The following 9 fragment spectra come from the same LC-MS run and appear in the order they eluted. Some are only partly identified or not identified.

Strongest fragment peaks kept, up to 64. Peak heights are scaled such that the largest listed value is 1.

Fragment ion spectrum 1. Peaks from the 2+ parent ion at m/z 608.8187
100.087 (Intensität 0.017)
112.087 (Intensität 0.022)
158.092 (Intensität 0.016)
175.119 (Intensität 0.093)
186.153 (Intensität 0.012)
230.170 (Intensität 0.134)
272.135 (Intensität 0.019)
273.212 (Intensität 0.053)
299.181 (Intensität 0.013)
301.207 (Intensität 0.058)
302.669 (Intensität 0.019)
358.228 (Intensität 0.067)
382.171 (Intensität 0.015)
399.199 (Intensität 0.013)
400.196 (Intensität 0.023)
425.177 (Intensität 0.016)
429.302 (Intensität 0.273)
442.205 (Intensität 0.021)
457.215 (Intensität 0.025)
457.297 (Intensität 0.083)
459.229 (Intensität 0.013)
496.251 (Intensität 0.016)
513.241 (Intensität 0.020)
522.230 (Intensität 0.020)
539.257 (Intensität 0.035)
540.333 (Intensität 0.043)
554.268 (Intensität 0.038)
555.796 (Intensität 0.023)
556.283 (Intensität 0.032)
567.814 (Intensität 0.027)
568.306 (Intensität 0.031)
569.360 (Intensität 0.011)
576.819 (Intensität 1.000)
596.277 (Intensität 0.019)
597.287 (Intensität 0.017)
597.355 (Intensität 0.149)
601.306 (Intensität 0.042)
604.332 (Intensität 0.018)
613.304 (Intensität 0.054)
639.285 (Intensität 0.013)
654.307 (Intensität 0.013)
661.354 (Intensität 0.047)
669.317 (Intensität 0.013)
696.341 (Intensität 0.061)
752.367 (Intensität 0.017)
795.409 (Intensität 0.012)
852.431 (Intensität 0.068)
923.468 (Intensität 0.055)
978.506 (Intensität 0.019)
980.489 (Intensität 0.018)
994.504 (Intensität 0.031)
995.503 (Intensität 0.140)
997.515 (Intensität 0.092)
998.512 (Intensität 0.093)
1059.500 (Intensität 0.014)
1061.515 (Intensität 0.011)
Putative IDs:
- [TMT6plex]-AGVM[Oxidation]GPP[Oxidation]GNR - favoured
Labelled peaks: p-CH4SO++ 576.819; a3 429.302; b5-CH4SO 597.355; intact tag 230.170; y1 175.119; b3 457.297; y9-CH4SO 852.431; b2 358.228; y7-CH4SO 696.341; b1 301.207; y6 613.304; a1 273.212; b5 661.354; b4-CH4SO 540.333; y5-NH3 539.257; y5 556.283; Imm-R-NH3 112.087; y4-NH3 442.205; y6-NH3 596.277; y2-NH3 272.135; b4 604.332; y1-NH3 158.092; internal PP[Oxidation]GN 382.171; y4 459.229; y8-CH4SO 795.409

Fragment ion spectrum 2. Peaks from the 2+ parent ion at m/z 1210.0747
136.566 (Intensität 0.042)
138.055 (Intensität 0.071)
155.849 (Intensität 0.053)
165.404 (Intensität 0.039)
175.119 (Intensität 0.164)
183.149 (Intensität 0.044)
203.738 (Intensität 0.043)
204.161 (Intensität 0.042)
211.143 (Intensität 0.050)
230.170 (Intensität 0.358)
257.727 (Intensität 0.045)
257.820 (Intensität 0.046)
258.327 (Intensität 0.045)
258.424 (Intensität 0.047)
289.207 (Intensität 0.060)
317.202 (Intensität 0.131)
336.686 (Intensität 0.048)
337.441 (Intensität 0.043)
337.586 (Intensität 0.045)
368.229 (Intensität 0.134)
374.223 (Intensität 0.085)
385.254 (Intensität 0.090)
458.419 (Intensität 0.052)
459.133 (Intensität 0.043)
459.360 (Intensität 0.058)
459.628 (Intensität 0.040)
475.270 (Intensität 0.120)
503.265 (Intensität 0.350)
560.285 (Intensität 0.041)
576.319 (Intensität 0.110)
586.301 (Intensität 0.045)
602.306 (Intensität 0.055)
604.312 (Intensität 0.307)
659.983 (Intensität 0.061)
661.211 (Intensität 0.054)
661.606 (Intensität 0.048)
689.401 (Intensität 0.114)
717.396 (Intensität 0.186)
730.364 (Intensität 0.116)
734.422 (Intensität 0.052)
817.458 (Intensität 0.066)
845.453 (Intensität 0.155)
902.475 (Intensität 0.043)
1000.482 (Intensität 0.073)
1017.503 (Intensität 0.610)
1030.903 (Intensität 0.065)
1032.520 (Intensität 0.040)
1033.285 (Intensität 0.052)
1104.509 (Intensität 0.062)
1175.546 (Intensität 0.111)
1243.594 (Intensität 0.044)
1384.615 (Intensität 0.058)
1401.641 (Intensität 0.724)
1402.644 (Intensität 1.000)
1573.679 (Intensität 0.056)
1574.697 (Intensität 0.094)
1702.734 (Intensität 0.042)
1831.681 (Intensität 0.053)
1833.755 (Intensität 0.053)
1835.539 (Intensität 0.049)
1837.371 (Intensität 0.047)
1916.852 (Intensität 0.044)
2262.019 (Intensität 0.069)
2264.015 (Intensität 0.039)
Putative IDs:
- [TMT6plex]-SGETLQGDPEAGSTEQGC[Carbamidomethyl]PLR isolated at M+1 - secure
Formula: C95[13C]4H161N28[15N]O39S; Bonds covered: 14 of 20; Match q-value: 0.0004; Species: Mus musculus
Labelled peaks: y13 13C 1402.644; y13 1401.641; b8 1017.503; intact tag 230.170; b3 503.265; b4 604.312; b5 717.396; y1 175.119; b6 845.453; y3-NH3 368.229; b1 317.202; a3 475.270; y6 730.364; a5 689.401; y11 1175.546; a4 576.319; y3 385.254; b2 374.223; b8-NH3 1000.482; a6 817.458; y10 1104.509; a1 289.207; y13-NH3 1384.615; y15 1573.679; y5 602.306; internal PL 211.143; b4-H2O 586.301; internal PL-CO 183.149; b10 1243.594; b7 902.475

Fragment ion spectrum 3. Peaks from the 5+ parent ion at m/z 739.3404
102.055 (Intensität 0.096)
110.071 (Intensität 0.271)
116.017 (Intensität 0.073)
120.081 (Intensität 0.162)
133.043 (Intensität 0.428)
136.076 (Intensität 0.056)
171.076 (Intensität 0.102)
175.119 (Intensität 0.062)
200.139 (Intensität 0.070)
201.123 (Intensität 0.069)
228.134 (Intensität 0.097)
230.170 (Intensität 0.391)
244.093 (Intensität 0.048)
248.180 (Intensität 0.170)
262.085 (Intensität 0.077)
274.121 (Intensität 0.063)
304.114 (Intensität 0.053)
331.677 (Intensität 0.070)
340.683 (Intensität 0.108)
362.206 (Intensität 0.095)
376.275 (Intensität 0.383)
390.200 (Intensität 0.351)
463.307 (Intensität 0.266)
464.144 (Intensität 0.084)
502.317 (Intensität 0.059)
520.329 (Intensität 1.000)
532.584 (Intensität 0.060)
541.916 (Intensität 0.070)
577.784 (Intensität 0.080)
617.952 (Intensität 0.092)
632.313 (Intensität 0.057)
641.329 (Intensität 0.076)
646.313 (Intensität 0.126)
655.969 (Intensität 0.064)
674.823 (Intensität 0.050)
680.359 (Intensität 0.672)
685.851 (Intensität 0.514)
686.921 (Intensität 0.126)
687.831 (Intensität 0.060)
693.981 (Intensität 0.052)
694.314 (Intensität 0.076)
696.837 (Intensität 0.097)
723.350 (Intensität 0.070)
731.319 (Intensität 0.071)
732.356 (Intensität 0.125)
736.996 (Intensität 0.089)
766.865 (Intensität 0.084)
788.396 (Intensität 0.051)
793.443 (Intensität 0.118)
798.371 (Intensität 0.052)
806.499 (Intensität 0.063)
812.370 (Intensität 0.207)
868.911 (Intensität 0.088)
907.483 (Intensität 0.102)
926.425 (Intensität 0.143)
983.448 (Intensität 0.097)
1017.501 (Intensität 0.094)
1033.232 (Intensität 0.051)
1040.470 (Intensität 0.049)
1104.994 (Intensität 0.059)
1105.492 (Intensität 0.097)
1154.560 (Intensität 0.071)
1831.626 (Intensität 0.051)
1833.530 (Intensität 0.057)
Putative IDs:
- [TMT6plex]-C[Carbamidomethyl]PPGFTQHHTAC[Carbamidomethyl]IDNNEC[Carbamidomethyl]TSDINLC[Carbamidomethyl]GSK[TMT6plex] isolated at M+1 - secure
Formula: C146[13C]8H241N43[15N]2O52S4; Bonds covered: 20 of 27; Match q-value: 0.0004; Species: Mus musculus
Labelled peaks: y3 520.329; y4 680.359; Imm-C(cam) 133.043; intact tag 230.170; y1 376.275; b1 390.200; Imm-H 110.071; y2 463.307; b12++ 812.370; Imm-F 120.081; b14++ 926.425; b9++ 646.313; b11++ 732.356; y5 793.443; y4++ 340.683; y6 907.483; b10++ 696.837; internal IN 228.134; b17++ 13C 1105.492; b15++ 983.448; Imm-E 102.055; a1 362.206; b7 1017.501; b14+++ 617.952; b17+++ 736.996; b13++ 868.911; internal C[Carbamidomethyl]TSD 464.144; b8++ 577.784; internal C[Carbamidomethyl]T 262.085; b16+++ 13C 694.314; b4 641.329; b8 1154.560; b12+++ 541.916; internal IN-CO 200.139; b11-H2O++ 723.350; y4-H2O++ 331.677; b15+++ 655.969; internal C[Carbamidomethyl]I 274.121; b10-H2O++ 687.831; b17++ 1104.994; y3-H2O 502.317; internal TSD 304.114; y12-NH3++ 798.371; b16+++ 693.981; b5 788.396; b16++ 1040.470; internal NE 244.093

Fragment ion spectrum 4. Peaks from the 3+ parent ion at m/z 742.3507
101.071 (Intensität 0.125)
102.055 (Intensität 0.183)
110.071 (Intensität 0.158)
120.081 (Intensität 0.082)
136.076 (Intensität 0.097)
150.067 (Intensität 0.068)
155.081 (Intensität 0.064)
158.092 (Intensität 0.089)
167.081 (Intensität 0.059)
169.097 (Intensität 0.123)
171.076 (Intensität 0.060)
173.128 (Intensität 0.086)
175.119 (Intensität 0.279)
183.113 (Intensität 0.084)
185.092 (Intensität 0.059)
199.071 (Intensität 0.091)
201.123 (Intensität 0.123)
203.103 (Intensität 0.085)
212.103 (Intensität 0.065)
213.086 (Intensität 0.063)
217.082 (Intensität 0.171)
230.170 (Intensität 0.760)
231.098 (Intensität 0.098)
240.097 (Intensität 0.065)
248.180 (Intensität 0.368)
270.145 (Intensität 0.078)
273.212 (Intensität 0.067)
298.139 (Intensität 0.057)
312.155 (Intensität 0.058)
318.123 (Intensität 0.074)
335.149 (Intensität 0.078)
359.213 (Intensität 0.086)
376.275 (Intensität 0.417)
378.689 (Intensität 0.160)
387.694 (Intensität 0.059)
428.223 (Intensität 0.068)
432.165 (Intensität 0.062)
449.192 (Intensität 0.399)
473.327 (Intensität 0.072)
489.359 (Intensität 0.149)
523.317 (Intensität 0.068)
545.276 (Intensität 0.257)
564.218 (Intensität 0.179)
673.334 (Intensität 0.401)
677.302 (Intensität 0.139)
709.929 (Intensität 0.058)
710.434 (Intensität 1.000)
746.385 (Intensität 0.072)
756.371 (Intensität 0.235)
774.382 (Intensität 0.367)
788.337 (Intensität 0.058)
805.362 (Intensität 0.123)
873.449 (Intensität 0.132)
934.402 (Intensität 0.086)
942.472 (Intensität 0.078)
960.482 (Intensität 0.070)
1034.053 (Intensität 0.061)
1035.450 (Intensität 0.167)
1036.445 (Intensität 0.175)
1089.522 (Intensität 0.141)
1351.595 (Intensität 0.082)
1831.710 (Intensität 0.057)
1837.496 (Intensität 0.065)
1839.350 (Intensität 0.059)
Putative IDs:
- [TMT6plex]-EGEQTVSEVTEQLDNC[Carbamidomethyl]R isolated at M+2 - secure
Formula: C86[13C]4H148N25[15N]O37S; Bonds covered: 15 of 16; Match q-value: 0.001; Species: Mus musculus
Labelled peaks: intact tag 230.170; b4 673.334; y3 449.192; b5 774.382; y1 175.119; b3 545.276; b5-H2O 756.371; Imm-E 102.055; y4 564.218; y8 13C 1036.445; y8 1035.450; b8 1089.522; y5 677.302; b6 873.449; Imm-Q 101.071; y6 805.362; y1-NH3 158.092; b1 359.213; y7 934.402; b7-H2O 942.472; y2 335.149; y2-NH3 318.123; a5 746.385; b7 960.482; y3-NH3 432.165; y6-NH3 788.337

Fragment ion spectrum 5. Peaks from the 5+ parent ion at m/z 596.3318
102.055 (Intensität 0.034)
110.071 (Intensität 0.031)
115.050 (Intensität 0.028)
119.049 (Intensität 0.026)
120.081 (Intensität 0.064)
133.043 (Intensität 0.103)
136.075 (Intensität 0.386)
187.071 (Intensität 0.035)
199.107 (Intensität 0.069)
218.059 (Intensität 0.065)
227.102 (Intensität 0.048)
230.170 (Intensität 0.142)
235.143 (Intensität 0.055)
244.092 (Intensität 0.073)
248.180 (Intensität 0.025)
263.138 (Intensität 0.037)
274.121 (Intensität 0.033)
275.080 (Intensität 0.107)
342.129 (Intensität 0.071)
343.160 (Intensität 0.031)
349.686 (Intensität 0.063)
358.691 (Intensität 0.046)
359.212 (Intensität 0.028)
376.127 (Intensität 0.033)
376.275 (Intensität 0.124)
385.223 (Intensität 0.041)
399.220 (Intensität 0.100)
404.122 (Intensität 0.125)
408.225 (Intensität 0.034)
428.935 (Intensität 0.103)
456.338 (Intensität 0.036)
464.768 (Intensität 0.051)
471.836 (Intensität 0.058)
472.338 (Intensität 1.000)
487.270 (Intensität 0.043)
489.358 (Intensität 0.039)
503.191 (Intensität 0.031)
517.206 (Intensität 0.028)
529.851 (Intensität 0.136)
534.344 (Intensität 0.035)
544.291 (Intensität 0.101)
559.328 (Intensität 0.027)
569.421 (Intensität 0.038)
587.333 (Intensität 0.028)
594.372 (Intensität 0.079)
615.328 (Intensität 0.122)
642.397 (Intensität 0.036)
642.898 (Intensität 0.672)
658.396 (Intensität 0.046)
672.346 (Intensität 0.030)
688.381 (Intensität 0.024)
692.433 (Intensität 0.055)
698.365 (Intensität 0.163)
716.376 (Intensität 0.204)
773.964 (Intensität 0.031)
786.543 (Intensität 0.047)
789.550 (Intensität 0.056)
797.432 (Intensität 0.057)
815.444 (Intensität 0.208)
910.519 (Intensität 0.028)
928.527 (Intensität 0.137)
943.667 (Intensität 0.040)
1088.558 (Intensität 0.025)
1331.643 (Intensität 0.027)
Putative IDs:
- [TMT6plex]-EQGATVLC[Carbamidomethyl]GGEVYVPEDPK[TMT6plex]LK[TMT6plex] isolated at M+1 - secure
Formula: C124[13C]12H221N28[15N]3O40S; Bonds covered: 17 of 20; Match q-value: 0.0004; Species: Mus musculus
Labelled peaks: y4++ 472.338; y7++ 642.898; Imm-Y 136.075; b6 815.444; b5 716.376; b5-H2O 698.365; intact tag 230.170; b7 928.527; y5++ 529.851; internal C[Carbamidomethyl]GGE 404.122; y1 376.275; b4 615.328; internal C[Carbamidomethyl]GG 275.080; Imm-C(cam) 133.043; y7+++ 428.935; b3 544.291; y6++ 594.372; internal GGE 244.092; internal PED 342.129; internal PE-CO 199.107; internal C[Carbamidomethyl]G 218.059; b6-H2O 797.432; y8++ 692.433; internal VY-CO 235.143; internal PE 227.102; b2 487.270; y4 943.667; y2 489.358; internal VY 263.138; internal GE 187.071; Imm-E 102.055; internal LC[Carbamidomethyl] 274.121; internal GGEV 343.160; y9++ 773.964; a4 587.333; b7-H2O 910.519; internal GG 115.050; b1 359.212; b11 1331.643; b8 1088.558; a5 688.381

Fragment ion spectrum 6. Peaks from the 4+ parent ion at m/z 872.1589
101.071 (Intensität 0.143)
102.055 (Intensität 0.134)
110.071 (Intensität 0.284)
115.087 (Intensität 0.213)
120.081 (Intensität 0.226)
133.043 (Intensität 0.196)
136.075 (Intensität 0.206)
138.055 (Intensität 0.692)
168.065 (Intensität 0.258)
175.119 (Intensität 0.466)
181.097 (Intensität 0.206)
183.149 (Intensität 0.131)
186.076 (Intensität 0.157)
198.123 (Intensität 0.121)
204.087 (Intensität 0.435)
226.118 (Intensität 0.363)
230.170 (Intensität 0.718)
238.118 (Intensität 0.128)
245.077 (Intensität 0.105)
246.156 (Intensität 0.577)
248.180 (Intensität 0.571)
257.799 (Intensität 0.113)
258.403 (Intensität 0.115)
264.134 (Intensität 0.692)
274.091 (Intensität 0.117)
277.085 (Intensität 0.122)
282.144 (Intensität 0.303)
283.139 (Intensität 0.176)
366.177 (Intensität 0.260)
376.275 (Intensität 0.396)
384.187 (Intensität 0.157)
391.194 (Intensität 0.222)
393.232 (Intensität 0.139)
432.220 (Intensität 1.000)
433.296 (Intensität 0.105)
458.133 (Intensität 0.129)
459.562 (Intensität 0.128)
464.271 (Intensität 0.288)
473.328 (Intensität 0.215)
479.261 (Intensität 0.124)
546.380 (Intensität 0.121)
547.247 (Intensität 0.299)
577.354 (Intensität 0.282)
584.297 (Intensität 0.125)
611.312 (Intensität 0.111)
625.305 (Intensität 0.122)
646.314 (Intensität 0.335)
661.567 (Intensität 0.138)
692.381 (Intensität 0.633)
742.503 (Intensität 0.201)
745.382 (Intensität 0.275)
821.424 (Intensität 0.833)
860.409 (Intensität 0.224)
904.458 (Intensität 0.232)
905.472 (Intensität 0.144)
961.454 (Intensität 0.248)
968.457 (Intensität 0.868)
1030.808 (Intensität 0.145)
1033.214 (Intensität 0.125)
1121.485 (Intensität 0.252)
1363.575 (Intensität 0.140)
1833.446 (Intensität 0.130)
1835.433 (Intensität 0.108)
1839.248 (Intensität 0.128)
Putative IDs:
- [TMT6plex]-YALDEM[Oxidation]PTTLPQGTINMNQC[Carbamidomethyl]TDVVDGEAR isolated at M+1 - favoured
- [TMT6plex]-YALDEM[Oxidation]PTTLPQGTIN[Deamidated]MNQC[Carbamidomethyl]TDVVDGEAR - outside chance
- [TMT6plex]-YALDEM[Oxidation]PTTLPQ[Deamidated]GTINMNQC[Carbamidomethyl]TDVVDGEAR - outside chance
Deamidation and a 13C precursor both add about 1 Da.
Labelled peaks (first sequence): y4 432.220; b6 968.457; b5 821.424; intact tag 230.170; b4 692.381; y2 246.156; y1 175.119; internal PQ 226.118; y6 646.314; y5 547.247; b2 464.271; b3 577.354; y7 745.382; y10 1121.485; y9 961.454; b6-CH4SO 904.458; y8 860.409; Imm-Y 136.075; Imm-C(cam) 133.043; internal PQG 283.139; internal PQGT 384.187; Imm-Q 101.071; b1 393.232; Imm-E 102.055; internal EM[Oxidation] 277.085; internal PQ-CO 198.123; internal PQGTIN 611.312; internal DE 245.077

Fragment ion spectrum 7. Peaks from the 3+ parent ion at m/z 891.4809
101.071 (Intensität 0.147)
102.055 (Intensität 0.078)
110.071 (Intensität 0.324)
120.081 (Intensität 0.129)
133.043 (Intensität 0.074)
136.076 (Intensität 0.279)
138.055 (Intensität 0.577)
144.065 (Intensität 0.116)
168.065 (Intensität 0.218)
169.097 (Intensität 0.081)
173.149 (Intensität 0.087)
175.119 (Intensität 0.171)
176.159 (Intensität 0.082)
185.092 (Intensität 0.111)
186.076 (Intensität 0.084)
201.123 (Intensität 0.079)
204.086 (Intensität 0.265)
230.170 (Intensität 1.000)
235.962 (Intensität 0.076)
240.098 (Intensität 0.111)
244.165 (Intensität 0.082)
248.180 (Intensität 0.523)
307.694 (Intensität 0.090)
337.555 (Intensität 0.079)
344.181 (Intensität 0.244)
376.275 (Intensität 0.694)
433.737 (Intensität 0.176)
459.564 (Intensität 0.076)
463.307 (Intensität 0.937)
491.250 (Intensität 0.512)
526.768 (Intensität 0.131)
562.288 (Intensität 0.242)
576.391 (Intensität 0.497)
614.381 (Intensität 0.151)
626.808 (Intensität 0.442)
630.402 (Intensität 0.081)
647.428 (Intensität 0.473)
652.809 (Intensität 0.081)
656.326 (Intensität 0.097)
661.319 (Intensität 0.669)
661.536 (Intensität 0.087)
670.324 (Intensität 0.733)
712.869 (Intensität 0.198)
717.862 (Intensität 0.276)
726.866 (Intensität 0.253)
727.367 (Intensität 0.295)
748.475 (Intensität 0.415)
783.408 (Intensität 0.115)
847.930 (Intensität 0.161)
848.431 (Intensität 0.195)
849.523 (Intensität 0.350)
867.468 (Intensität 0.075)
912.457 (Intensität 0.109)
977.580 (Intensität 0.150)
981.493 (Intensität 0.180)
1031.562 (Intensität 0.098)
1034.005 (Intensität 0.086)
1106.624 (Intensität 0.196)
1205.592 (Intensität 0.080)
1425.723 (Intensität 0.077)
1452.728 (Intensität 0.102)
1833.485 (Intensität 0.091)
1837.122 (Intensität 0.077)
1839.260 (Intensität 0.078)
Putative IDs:
- [TMT6plex]-LRDHDDAAESLIEQTTALSK[TMT6plex] isolated at M+1 - secure
Formula: C108[13C]8H193N29[15N]2O40; Bonds covered: 16 of 19; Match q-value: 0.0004; Species: Mus musculus
Labelled peaks: intact tag 230.170; y2 463.307; b10++ 670.324; y1 376.275; b10-H2O++ 661.319; b6++ 491.250; y3 576.391; y4 647.428; b9++ 626.808; y5 748.475; y6 849.523; Imm-H 110.071; b11++ 13C 727.367; b11-H2O++ 717.862; b11++ 726.866; b8++ 562.288; y8 1106.624; b13++ 13C 848.431; b6 981.493; b5++ 433.737; b13++ 847.930; b3 614.381; y7 977.580; Imm-Q 101.071; b7++ 526.768; b12++ 783.408; b11 1452.728; b3++ 307.694; y4-NH3 630.402; internal SL 201.123; Imm-E 102.055

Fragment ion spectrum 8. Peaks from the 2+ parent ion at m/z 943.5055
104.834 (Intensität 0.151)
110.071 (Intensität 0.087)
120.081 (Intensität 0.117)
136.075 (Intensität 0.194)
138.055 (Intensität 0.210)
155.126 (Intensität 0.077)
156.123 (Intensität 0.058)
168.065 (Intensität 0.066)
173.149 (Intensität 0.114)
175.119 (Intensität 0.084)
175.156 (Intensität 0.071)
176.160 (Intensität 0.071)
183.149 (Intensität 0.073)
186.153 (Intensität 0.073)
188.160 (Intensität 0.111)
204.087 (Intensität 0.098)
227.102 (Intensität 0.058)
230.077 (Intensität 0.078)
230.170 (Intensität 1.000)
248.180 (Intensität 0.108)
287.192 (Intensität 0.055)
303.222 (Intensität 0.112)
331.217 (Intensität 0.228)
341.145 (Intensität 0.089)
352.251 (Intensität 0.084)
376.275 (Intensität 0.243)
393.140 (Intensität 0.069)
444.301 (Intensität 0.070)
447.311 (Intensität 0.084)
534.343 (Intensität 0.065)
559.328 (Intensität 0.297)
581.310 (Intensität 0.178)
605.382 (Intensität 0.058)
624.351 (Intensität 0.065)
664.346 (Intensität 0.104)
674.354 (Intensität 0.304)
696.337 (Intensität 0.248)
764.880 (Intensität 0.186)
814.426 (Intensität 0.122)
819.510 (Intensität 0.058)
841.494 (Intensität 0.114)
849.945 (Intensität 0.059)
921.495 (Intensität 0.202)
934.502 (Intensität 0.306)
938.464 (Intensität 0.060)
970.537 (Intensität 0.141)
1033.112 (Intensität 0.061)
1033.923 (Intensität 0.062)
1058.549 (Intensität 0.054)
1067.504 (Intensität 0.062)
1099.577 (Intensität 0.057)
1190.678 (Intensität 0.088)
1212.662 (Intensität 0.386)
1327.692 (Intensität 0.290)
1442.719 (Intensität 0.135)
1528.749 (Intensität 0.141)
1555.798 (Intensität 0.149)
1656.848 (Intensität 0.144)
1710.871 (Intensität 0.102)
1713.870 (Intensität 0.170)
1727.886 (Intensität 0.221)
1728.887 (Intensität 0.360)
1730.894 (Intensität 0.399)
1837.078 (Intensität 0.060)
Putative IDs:
- [TMT6plex]-TIDDLEETLASAK[TMT6plex] plus a sodium ion in place of a proton (+21.982 Da), site not determined - probable
Species: Mus musculus
Labelled peaks: intact tag 230.170; y9 1212.662; p-H2O++ 934.502; b4 674.354; b3 559.328; y10 1327.692; y1 376.275; b1 331.217; y12 1555.798; y7 970.537; y11 1442.719; a1 303.222; y10++ 664.346; y2 447.311; b2 444.301; y3 534.343; b7 1067.504; y6 819.510; y4 605.382; y8 1099.577

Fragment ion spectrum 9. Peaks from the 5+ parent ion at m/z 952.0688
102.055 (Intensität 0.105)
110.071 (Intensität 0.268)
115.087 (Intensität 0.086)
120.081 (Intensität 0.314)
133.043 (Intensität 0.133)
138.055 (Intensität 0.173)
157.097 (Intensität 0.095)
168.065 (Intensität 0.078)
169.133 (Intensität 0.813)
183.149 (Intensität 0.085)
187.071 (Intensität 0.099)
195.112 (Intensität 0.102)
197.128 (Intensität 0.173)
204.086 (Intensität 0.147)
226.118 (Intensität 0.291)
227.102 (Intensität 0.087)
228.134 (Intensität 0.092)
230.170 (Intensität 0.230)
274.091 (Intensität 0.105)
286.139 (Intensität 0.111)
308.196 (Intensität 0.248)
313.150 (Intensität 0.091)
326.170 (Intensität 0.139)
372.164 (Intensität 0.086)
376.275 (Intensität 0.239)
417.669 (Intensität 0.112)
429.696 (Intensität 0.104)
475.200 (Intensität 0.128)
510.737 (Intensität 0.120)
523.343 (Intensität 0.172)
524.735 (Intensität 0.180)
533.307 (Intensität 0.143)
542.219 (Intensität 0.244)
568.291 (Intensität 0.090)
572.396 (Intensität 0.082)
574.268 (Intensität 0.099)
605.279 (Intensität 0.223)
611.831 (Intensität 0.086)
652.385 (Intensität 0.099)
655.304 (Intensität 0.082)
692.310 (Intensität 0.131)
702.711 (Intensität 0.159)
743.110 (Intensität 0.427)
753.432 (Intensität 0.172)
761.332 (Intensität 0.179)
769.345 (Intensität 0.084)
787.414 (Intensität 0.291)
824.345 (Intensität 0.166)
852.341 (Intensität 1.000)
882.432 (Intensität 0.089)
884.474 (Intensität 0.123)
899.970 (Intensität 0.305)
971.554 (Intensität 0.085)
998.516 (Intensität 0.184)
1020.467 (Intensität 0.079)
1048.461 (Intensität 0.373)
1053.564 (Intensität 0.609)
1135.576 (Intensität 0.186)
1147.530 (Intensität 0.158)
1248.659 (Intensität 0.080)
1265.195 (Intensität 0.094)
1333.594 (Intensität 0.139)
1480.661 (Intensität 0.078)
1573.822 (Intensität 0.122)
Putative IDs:
- [TMT6plex]-EMDSC[Carbamidomethyl]PVVGEFPSQNDINLSEAPPLPQPEVIHNMTEFK[TMT6plex] isolated at M+2 - favoured
- [TMT6plex]-EMDSC[Carbamidomethyl]PVVGEFPSQN[Deamidated]DINLSEAPPLPQPEVIHNMTEFK[TMT6plex] isolated at M+1 - outside chance
- [TMT6plex]-EMDSC[Carbamidomethyl]PVVGEFPSQNDIN[Deamidated]LSEAPPLPQPEVIHNMTEFK[TMT6plex] isolated at M+1 - outside chance
Deamidation and a 13C precursor both add about 1 Da.
Species: Mus musculus
Labelled peaks (first sequence): b5 852.341; internal PV-CO 169.133; y16++ 1053.564; b7 1048.461; Imm-F 120.081; y13++ 899.970; internal PQ 226.118; y11++ 787.414; Imm-H 110.071; internal PPL 308.196; internal PSQND 542.219; y1 376.275; intact tag 230.170; b3 605.279; y7 1135.576; y6 998.516; internal PV 197.128; y2 523.343; y4 753.432; a5 824.345; y16+++ 702.711; b8 1147.530; internal PPLPQ 533.307; internal PEV 326.170; b10 1333.594; Imm-C(cam) 133.043; b4 692.310; y5 884.474; y11 1573.822; internal VGE 286.139; Imm-E 102.055; internal PP 195.112; y3 652.385; internal GE 187.071; internal VG 157.097; internal IN 228.134; internal PSQ 313.150; y7++ 568.291; internal PE 227.102; internal PSQNDI 655.304; y8 1248.659; a7 1020.467; b11 1480.661

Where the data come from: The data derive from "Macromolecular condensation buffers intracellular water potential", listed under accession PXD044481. Organism: Mus musculus. Conditions of this sample: material: primary lung fibroblasts; tmt channels: control, hypoosmotic, hyperosmotic, low temperature, high temperature (duplicates) mixed in one run. Proteolytic enzyme: trypsin. MS instrument: Q Exactive | fragmentation: HCD.